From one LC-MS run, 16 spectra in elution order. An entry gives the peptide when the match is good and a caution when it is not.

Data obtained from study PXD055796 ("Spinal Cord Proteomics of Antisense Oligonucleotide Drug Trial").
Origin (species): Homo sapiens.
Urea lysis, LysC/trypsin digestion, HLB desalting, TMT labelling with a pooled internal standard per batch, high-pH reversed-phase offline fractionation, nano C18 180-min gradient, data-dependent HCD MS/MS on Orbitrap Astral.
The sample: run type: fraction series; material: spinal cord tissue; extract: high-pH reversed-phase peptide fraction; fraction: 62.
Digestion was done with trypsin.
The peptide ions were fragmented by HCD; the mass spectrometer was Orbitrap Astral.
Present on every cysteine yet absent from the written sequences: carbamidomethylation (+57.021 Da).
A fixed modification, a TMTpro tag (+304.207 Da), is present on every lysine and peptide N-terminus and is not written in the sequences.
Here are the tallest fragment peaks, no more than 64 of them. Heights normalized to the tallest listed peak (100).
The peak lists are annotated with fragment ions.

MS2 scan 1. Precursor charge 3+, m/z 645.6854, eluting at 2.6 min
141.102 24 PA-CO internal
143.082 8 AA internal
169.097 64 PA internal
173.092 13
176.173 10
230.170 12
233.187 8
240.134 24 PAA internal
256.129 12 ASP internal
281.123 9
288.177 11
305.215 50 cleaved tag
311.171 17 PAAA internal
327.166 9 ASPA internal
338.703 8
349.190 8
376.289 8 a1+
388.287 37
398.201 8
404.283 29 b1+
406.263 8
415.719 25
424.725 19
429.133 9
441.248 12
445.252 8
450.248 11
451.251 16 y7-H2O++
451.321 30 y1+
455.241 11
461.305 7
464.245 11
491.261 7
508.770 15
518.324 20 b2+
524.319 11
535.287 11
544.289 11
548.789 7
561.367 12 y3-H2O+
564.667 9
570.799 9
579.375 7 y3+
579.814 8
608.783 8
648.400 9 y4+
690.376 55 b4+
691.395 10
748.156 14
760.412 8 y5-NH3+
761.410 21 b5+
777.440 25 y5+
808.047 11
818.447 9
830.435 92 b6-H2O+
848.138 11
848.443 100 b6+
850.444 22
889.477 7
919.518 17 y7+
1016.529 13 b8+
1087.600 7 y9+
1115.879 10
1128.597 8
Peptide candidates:
1) VNGDASPAAAES[-18.0106]GAK (prob. 0.75)
2) VNGDASPAAAE[-18.0106]SGAK (prob. 0.10)
Positional isomers that this scan does not fully resolve.

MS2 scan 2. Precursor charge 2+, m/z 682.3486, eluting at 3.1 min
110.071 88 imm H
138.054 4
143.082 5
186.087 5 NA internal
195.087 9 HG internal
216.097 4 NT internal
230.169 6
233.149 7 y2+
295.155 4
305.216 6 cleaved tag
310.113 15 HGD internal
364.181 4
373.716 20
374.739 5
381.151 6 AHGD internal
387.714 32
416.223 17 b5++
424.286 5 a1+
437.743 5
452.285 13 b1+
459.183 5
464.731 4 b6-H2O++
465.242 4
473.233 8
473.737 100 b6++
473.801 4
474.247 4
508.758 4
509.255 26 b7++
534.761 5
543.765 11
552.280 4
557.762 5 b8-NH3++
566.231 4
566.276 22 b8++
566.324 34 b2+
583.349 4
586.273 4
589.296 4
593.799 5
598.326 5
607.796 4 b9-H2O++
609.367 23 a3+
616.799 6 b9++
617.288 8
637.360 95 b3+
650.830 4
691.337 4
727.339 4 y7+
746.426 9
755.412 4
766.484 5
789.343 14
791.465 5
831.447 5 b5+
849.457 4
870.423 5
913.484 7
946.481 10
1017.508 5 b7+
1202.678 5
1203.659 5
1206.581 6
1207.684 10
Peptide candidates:
1) FNAHGDANTI (prob. 0.99)
Modifications: only the fixed ones
Cleavage: one end was not made by the enzyme
Stretches of unproven order: H4-G5

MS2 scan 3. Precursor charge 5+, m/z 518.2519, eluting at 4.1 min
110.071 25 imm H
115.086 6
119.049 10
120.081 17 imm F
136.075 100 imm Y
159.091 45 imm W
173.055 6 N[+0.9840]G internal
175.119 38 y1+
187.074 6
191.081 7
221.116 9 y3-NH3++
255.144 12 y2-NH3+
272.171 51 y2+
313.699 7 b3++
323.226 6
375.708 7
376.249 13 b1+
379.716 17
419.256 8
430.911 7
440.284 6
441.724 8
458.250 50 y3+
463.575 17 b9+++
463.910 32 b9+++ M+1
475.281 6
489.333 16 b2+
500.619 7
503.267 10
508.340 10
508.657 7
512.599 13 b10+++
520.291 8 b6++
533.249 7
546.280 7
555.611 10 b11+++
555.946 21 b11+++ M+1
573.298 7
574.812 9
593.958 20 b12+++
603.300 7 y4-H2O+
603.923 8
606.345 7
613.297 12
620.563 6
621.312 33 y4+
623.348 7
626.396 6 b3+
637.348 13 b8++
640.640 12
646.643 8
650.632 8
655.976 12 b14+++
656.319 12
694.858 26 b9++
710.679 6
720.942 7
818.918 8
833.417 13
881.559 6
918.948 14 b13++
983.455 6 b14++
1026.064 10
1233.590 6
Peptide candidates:
1) AIHCPRPHDFEN[+0.9840]GEYWPR as its M+1 isotope (prob. 0.90)
Modifications: deamidation on N12
Stretches of unproven order: C4-R6, P7-H8

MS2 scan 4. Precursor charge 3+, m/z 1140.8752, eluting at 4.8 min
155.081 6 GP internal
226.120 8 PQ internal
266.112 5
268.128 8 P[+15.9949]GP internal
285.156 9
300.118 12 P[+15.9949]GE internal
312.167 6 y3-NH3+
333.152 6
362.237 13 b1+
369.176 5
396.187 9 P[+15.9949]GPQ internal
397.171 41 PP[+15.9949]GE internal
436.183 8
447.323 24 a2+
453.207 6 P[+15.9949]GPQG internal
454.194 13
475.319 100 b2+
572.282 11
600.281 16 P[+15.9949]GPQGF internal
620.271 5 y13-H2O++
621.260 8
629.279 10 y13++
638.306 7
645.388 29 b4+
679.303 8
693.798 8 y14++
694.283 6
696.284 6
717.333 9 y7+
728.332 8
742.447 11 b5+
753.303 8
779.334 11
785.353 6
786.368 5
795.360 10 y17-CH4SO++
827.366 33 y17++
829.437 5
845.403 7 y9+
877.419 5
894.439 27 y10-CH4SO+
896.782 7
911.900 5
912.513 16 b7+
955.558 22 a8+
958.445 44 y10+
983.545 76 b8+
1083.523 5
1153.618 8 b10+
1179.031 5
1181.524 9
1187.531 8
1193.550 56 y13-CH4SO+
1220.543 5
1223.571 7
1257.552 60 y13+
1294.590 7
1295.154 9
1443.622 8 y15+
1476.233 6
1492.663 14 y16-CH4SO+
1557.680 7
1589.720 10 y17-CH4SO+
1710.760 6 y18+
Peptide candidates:
1) GLP[+15.9949]GPP[+15.9949]GAP[+15.9949]GPQGFQGPP[+15.9949]GEP[+15.9949]GEP[+15.9949]GASGPM[+15.9949]GPR (prob. 0.35)

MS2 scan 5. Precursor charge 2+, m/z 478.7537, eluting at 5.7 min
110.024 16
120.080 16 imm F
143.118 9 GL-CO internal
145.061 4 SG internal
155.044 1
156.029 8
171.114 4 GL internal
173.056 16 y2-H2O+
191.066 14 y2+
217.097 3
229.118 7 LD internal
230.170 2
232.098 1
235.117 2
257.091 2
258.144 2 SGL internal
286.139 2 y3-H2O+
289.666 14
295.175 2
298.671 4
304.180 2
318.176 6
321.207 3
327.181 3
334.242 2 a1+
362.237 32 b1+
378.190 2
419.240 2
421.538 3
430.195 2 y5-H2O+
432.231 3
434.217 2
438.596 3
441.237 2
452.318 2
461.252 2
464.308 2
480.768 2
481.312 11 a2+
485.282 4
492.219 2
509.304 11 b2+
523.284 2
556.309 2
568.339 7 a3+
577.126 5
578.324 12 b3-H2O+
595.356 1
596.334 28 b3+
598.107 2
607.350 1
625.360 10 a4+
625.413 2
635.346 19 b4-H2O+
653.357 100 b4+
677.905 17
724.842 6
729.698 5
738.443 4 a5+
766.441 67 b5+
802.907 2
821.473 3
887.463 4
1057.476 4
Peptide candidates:
1) GFSGLDG (prob. 0.95)
Modifications: only the fixed ones
Cleavage: one end was not made by the enzyme
Stretches of unproven order: D6-G7

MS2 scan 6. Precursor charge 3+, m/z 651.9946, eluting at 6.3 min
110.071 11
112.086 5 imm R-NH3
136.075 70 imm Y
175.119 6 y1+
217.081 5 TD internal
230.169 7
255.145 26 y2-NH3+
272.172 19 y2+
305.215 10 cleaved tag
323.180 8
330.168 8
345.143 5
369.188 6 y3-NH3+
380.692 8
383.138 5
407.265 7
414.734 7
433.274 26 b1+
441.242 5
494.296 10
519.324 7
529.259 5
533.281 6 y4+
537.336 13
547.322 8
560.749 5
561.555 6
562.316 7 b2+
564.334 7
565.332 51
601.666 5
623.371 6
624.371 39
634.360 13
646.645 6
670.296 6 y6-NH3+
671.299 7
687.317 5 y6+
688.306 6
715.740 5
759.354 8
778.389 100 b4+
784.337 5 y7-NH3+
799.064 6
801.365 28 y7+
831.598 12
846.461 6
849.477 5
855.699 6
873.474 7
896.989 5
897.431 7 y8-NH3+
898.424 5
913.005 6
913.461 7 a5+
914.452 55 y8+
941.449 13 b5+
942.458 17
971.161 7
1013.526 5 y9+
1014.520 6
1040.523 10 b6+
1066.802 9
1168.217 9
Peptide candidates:
1) QETDYVLNN[-17.0265]GFNPR (prob. 0.65)
2) QETDYVLNNGFN[-17.0265]PR (prob. 0.05)
Positional isomers that this scan does not fully resolve.

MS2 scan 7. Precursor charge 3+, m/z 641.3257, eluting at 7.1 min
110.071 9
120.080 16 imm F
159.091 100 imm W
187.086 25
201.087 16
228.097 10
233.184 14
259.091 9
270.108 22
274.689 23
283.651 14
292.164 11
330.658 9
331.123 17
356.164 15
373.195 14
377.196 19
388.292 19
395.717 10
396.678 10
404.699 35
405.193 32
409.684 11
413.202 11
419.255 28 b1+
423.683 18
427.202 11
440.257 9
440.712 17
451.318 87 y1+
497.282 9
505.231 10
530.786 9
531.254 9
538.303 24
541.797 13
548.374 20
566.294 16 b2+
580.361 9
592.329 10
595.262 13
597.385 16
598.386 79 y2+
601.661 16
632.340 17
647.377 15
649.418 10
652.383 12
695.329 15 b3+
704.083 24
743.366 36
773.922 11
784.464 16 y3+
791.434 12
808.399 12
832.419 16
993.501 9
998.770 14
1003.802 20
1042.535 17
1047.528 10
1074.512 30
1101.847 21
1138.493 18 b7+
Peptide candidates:
1) NM[+15.9949]Q[+0.9840]NAEEWFK (prob. 0.80)
2) NM[+15.9949]QN[+0.9840]AEEWFK (prob. 0.15)
Positional isomers that this scan does not fully resolve.

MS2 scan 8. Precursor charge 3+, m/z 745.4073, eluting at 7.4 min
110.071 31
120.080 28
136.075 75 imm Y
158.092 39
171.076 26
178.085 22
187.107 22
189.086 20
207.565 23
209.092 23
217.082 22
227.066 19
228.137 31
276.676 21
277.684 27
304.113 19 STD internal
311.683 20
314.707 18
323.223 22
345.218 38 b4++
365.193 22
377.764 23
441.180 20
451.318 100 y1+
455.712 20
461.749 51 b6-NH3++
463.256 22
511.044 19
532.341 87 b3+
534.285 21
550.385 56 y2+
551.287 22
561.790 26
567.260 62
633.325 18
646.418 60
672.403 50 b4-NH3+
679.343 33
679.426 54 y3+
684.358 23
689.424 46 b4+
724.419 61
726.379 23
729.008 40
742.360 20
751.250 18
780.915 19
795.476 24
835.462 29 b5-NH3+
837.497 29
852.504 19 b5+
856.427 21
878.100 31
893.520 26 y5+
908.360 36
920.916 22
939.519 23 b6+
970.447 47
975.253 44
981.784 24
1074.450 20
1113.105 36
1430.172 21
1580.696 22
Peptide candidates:
1) GGIR[+0.9840]YSTDVSVDEVK (prob. 0.90)
Modifications: citrullination on R4
Stretches of unproven order: G1-I3, T7-S10, V11-D12

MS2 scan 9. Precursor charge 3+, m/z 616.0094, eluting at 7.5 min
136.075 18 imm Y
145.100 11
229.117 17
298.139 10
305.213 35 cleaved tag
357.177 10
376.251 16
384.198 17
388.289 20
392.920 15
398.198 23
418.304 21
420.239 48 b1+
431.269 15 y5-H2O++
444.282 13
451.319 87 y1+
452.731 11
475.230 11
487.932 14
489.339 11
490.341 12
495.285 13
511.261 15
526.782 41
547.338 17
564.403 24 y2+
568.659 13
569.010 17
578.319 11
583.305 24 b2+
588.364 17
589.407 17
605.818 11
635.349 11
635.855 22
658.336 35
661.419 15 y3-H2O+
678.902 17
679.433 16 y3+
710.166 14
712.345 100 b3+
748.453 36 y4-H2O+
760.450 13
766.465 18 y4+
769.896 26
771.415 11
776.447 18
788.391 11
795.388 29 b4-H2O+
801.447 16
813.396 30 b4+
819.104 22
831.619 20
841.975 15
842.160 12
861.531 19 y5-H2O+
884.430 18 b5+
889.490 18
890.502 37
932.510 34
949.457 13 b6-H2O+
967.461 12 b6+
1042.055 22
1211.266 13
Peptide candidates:
1) DYETAT[-18.0106]LSDIK (prob. 0.45)
2) DYETATLS[-18.0106]DIK (prob. 0.25)
3) DYETATLSD[-18.0106]IK (prob. 0.15)
Positional isomers that this scan does not fully resolve.

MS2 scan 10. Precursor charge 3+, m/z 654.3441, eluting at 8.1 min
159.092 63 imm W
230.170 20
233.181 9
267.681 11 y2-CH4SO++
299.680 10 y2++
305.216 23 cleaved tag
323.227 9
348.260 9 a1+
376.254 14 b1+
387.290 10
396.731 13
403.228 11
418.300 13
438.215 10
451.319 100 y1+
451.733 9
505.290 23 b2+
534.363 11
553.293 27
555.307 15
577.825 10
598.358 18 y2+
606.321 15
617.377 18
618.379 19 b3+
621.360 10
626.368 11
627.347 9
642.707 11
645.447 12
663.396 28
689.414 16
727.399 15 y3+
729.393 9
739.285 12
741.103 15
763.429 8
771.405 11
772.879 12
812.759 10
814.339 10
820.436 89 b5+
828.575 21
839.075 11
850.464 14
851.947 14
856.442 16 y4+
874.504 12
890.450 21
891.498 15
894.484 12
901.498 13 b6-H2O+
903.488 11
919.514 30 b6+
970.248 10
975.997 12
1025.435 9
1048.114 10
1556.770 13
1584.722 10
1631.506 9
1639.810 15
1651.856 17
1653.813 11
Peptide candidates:
1) AEISDVWEEM[+15.9949]K (prob. 0.99)
Modifications: oxidation on M10
Cleavage: one end was not made by the enzyme
Stretches of unproven order: S4-D5

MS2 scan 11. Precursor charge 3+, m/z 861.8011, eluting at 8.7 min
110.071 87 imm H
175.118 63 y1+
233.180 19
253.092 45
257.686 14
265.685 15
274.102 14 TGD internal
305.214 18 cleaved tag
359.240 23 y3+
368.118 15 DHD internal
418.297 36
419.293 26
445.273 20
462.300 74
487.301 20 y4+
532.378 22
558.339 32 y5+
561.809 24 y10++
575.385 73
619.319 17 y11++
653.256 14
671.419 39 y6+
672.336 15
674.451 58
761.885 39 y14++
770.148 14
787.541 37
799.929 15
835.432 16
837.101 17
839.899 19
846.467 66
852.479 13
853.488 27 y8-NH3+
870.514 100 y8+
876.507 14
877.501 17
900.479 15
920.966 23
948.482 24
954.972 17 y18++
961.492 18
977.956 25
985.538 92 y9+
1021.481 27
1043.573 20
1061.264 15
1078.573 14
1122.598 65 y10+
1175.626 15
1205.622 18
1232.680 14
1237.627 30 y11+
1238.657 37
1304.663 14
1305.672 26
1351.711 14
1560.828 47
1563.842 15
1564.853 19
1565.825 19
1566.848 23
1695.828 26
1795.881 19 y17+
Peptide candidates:
1) RIVITGDGDIDHDQALAQAIR as its M+2 isotope (prob. 0.90)
Modifications: only the fixed ones
Stretches of unproven order: R1-V3, T5-D7, G8-I10, Q14-A15, A19-I20

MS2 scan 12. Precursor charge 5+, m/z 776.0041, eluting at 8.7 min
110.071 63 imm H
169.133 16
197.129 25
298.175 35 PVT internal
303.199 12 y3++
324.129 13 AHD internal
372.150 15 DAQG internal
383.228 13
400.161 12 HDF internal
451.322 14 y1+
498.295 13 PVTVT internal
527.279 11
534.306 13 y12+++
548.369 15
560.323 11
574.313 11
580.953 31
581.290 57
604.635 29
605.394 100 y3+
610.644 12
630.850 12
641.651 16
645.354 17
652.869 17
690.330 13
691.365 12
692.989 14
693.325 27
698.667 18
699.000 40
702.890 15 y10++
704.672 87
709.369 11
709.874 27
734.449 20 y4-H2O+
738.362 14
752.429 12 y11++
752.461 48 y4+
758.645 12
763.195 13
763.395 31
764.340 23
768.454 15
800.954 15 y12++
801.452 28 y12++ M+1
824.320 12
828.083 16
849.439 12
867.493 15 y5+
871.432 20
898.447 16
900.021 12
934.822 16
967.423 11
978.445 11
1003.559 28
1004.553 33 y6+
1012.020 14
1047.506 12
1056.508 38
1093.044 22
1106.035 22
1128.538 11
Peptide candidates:
1) LESEETM[+15.9949]VLEAHDAQGDVPVTVTVHDFPGK as its M+1 isotope (prob. 0.70)

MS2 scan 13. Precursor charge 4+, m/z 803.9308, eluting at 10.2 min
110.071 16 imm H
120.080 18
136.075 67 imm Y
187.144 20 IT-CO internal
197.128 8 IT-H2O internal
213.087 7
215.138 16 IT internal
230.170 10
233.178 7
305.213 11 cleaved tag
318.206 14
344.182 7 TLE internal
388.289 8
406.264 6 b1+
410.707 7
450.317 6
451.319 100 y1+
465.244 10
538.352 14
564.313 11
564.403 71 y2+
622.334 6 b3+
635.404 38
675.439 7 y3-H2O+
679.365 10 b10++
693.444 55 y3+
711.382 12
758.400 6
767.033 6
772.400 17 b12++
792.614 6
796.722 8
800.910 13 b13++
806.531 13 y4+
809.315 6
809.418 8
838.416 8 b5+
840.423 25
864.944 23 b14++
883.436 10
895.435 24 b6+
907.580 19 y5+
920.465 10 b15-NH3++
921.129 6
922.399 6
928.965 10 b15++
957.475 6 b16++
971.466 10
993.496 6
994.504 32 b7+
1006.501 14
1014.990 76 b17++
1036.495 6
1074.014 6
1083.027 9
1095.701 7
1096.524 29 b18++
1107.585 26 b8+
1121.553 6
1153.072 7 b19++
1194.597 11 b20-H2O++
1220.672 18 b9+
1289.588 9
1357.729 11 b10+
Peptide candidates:
1) TSESEGVILHGEGQQGDYITLELK as its M+1 isotope (prob. 0.99)
Modifications: only the fixed ones
Stretches of unproven order: S2-E3, S4-E5, G11-E12

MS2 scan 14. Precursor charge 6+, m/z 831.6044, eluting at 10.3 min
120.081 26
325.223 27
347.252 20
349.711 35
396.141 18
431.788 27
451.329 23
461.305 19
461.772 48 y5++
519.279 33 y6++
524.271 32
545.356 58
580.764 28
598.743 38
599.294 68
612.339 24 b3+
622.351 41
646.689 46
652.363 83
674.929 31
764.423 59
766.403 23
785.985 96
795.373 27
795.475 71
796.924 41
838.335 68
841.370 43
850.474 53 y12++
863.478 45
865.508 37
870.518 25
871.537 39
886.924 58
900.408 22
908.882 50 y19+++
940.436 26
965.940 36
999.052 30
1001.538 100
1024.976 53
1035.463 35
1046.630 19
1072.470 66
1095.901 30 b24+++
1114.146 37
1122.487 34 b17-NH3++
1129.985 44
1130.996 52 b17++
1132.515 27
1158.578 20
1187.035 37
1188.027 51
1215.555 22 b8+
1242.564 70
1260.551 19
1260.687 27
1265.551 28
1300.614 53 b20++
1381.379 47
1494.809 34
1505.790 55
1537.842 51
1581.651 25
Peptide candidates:
1) GSYMEVEDN[+0.9840]RSQVETDDLILKPGVVHVIDVDRGEEK (prob. 0.25)
2) GSYMEVEDNRSQ[+0.9840]VETDDLILKPGVVHVIDVDRGEEK (prob. 0.05)
Positional isomers that this scan does not fully resolve.

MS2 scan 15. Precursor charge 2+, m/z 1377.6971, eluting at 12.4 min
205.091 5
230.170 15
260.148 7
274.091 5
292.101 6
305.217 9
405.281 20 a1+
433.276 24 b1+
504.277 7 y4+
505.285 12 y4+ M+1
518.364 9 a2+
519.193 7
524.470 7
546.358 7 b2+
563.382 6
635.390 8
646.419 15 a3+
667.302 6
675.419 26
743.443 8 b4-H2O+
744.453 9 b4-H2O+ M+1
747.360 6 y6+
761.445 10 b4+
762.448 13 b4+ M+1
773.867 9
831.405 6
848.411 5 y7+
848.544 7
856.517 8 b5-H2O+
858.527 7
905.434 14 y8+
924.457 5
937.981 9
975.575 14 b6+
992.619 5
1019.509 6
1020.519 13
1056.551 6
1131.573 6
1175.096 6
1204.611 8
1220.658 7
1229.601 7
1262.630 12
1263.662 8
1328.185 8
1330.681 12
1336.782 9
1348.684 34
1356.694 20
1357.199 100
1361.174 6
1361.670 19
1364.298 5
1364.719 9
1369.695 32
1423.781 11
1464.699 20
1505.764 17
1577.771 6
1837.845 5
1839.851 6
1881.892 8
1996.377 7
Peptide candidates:
1) QLQSLTCDLESLRGTNESLER as its M+1 isotope (prob. 0.65)
2) QLQSLTCDLESLRGTN[+0.9840]ESLER (prob. 0.20)
The extra dalton could be deamidation or an isotope peak.

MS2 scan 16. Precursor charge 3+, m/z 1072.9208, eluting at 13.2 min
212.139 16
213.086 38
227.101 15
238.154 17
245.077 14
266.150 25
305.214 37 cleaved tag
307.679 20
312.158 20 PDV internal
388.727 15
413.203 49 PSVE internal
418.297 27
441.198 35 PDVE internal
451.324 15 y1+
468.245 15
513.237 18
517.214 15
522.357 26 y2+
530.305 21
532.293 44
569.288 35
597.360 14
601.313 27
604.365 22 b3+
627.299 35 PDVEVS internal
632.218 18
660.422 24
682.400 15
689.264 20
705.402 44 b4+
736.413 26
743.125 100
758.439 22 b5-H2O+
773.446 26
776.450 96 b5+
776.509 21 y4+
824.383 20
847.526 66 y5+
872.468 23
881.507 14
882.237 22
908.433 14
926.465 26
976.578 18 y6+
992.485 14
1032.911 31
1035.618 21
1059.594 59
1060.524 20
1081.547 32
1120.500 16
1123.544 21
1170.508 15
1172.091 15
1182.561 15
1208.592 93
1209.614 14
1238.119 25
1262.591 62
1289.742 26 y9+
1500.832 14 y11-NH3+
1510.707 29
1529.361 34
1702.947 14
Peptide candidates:
1) AEVTAPDVEVSLPSVEVDVEAPR[+0.9840]AK (prob. 0.35)